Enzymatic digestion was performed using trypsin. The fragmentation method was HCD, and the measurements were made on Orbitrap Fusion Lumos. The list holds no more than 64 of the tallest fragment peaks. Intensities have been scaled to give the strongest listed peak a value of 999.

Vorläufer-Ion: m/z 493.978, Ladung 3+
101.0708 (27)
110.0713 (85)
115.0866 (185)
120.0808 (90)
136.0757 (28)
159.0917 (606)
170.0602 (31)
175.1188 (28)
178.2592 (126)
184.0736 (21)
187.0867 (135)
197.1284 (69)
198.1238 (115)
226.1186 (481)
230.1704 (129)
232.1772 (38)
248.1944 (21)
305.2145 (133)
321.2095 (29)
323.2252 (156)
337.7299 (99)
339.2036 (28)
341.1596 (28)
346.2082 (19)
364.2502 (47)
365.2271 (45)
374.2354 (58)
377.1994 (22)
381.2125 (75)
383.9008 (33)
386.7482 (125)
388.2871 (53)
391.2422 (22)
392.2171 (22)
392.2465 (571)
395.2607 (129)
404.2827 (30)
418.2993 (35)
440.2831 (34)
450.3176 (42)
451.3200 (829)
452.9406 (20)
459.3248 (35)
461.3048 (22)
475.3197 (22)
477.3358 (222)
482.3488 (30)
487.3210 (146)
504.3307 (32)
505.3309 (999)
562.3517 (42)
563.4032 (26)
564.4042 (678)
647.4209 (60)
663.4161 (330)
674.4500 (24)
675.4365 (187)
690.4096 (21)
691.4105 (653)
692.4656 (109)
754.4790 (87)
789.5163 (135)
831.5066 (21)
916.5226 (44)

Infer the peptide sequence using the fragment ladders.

Precursor m/z 493.978 at 3+ works out to 1478.912 Da neutral mass.

The y ladder begins at 19.018 (water plus a proton) and is read from the C-terminus:
y1 451.3200: +432.3022 = K(+304.21)
y2 564.4042: +113.0842 = L/I
y3 692.4656: +128.0614 = Q
y4 789.5163: +97.0507 = P
Subtract the last y ion from the whole peptide (MH+): 690.40 = a gap, not read here

b series (read from the N-terminus; start 1.007, a proton):
b1 392.2465: +391.2392 = S with the terminal +304.21
b2 505.3309: +113.0844 = L/I
b3 691.4105: +186.0796 = W
b5 916.5226: +225.1121 = a mass that would fit P + Q
MH+ less water exceeds the last b ion by 545.39, corresponding to a mass that would fit K(+304.21) + L/I

Record: peptide [TMTpro]-SLWPQIK[TMTpro], matched; mass 1478.911 Da, calculated. The steps do not tell L from I, so the letters chosen there are not shown by the ladders.

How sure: 99%
Peak identities: 101.0708 (imm Q), 159.0917 (imm W), 198.1238 (PQ-CO internal), 226.1186 (PQ internal), 305.2145 (cleaved tag), 339.2036 (PQI internal), 364.2502 (a1), 386.7482 (y4-NH3++), 392.2465 (b1), 395.2607 (y4++), 451.3200 (y1), 477.3358 (a2), 487.3210 (b2-H2O), 505.3309 (b2), 564.4042 (y2), 663.4161 (a3), 674.4500 (y3-H2O), 675.4365 (y3-NH3), 691.4105 (b3), 692.4656 (y3), 789.5163 (y4), 916.5226 (b5)